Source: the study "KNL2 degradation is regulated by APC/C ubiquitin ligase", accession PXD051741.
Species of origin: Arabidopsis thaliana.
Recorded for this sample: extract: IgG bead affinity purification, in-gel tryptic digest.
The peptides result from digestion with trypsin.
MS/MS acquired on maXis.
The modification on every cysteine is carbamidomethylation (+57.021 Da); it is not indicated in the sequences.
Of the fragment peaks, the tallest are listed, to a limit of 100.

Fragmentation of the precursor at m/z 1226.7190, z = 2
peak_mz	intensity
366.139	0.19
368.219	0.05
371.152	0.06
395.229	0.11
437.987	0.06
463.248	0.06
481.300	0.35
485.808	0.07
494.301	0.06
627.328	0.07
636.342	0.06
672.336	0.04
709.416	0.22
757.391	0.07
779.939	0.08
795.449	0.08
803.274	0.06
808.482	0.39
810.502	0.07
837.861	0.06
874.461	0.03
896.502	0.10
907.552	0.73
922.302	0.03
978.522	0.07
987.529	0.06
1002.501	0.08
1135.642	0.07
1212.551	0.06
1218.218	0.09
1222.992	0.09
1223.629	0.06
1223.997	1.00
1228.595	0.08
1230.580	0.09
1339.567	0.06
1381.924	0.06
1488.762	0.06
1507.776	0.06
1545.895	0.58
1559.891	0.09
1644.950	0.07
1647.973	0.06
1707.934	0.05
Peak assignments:
* 368.22 = b3
* 395.23 = y3
* 481.30 = b4
* 494.30 = y4
* 709.42 = b6
* 808.48 = b7
* 907.55 = b8
* 1135.64 = y11
* 1218.22 = p-NH3++
* 1545.90 = y15
* 1644.95 = y16
Proposed peptides:
1) (+26.02)-DLLLLDVVPLSLGIETLGAVFTK (low)
Observed mass: 2451.423 Da